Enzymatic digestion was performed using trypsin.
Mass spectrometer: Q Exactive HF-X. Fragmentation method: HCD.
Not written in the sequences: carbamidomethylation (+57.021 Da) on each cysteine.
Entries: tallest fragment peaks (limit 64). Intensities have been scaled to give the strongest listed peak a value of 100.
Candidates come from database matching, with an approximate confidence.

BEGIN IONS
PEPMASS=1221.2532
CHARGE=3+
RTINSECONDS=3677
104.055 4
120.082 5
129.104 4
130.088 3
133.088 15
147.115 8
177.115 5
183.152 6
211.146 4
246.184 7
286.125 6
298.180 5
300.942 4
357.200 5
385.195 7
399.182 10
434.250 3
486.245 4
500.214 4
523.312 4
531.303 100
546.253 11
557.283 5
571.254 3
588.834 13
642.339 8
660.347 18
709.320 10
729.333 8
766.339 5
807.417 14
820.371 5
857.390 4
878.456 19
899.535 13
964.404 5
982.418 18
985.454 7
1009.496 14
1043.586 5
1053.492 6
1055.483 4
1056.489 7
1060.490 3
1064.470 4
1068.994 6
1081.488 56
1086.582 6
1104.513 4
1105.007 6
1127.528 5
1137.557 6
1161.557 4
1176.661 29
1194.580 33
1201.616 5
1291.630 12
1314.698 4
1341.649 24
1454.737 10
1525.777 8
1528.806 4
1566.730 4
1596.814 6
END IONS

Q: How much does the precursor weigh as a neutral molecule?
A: It is 3660.738 Da, since (m/z − 1.00728) × 3 gives that value.

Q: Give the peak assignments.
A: y1 +K 147.12, y2 +V 246.18, y4 +GM 434.25, y5 +P 531.30, y6 +E 660.35, y7 +F 807.42, y8 +A 878.46, y9 +M 1009.50, y10 +Q 1137.56, y11 +G 1194.58, y12 +F 1341.65, y13 +L 1454.74, y14 +A 1525.78, y15 +A 1596.81, b3 +NFH 399.18, b4 +F 546.25, b5 +Y 709.32, b6 +G 766.34, b8 +SE 982.42, b9 +V 1081.49, b11 +PI 1291.63, b14 +SGM 1566.73, b20^2 1068.99, b21^2 +A 1104.51, y1-18 129.10, y1-17 130.09, y6-18 642.34, b8-18 964.40, b9-17 1064.47, a9 1053.49, int. PI-28 183.15, int. PI 211.15, int. PGM 286.13, int. PIS 298.18, int. PGMV 385.20, int. PISGM 486.25, int. PISGMA 557.28, immonium M 104.06, immonium F 120.08, b21^2 M+1 1105.01

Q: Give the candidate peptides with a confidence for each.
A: NFHFYGSEVPISGMAGDQQAALFGQMAFEPGMVK, 0.99

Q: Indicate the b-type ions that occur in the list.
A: b3, b4, b5, b6, b8, b9, b11, b14, b20 and b21.

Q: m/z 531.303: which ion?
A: The ion observed at m/z 531.303 is y5. It represents the last 5 residues (PGMVK), charge 1+.

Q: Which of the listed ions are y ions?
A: y1, y2, y4, y5, y6, y7, y8, y9, y10, y11, y12, y13, y14 and y15.